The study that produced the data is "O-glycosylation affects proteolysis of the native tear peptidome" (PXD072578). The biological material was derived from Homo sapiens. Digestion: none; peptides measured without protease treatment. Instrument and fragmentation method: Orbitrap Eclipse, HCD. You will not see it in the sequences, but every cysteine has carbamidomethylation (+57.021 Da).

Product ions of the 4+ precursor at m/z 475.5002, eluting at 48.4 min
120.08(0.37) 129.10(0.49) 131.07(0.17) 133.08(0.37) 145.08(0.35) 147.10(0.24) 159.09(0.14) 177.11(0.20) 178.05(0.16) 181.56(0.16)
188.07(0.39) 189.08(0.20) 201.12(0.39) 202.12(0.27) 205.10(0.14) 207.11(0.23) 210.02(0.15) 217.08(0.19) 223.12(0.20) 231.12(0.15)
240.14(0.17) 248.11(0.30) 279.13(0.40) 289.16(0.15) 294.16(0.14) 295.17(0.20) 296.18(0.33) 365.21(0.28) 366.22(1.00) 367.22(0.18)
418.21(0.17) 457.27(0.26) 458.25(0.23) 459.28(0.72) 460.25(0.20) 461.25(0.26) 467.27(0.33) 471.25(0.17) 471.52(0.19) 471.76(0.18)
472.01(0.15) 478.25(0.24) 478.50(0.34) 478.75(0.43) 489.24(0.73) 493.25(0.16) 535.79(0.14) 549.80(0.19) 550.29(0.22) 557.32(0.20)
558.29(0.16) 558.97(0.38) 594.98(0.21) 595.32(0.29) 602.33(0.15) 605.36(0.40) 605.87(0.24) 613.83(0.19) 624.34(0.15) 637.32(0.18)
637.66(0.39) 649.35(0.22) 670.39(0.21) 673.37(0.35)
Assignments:
289.16	y2+ +NR
145.08	y2++
418.21	y3+ +E
489.24	y4+ +A
602.33	y5+ +I
673.37	y6+ +A
493.25	b8++
549.80	b9++ +I
613.83	b10++ +Q
649.35	b11++ +A
471.25	prec-NH3++++
550.29	b9++ iso1
Proposed sequence: KRDSPIQCIQAIAENR
ID confidence: 90%
Calculated monoisotopic mass: 1897.9792 Da; Intensity explained: 18%; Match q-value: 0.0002; Order not shown by the fragments: K1-C8, N15-R16